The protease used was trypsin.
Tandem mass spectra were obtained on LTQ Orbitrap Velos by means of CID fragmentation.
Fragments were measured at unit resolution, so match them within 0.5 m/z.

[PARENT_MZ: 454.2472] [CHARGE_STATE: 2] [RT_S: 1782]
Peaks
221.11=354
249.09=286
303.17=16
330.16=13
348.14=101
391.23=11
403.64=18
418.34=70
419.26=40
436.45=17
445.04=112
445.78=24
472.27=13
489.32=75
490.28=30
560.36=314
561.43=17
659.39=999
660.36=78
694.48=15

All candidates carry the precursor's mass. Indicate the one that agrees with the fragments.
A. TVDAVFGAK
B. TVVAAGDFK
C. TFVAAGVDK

Option C: TFVAAGVDK. Number of matched b and y ions: 1 for A, 1 for B and 9 for C.

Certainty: 99%
Assignments: 418.34: y4 | 489.32: y5 | 560.36: y6 | 659.39: y7 | 249.09: b2 | 348.14: b3 | 419.26: b4 | 490.28: b5 | 330.16: b3-H2O | 221.11: a2 | 445.04: precursor-H2O^2 | 561.43: y6 isotope | 660.36: y7 isotope